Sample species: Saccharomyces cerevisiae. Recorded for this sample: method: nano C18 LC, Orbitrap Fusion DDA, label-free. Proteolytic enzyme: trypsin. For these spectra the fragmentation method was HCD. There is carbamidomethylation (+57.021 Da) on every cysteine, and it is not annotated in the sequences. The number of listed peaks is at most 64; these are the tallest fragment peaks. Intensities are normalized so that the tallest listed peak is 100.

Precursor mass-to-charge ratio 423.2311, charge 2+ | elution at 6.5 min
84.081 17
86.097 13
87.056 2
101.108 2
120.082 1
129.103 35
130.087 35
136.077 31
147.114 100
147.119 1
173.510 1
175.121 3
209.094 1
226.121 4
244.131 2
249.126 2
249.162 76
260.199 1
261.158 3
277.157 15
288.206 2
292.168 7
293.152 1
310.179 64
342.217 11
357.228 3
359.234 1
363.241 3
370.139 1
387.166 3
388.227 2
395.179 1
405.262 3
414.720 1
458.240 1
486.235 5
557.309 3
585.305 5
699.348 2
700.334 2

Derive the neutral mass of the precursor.
Take the m/z, subtract 1.00728, multiply what remains by 2, and you get 844.448 Da.

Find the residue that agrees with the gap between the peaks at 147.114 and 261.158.
That is a gap of 114.044, so it matches asparagine (N) (residue mass 114.043).

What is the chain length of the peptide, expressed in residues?
Residue count: 7.

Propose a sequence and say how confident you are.
DRDVVNK
Reliability: 98%

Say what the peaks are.
147.114 = y1, 261.158 = y2, 387.166 = b3, 486.235 = b4, 585.305 = b5, 293.152 = b5²⁺, 699.348 = b6, 129.103 = y1-H2O, 130.087 = y1-NH3, 244.131 = y2-NH3, 342.217 = y3-H2O, 370.139 = b3-NH3, 458.240 = a4, 557.309 = a5, 414.720 = precursor-NH3²⁺, 84.081 = Imm-K-NH3, 87.056 = Imm-N, 101.108 = Imm-K

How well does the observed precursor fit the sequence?
The error is +8.7 ppm relative to the theoretical m/z of 423.2274.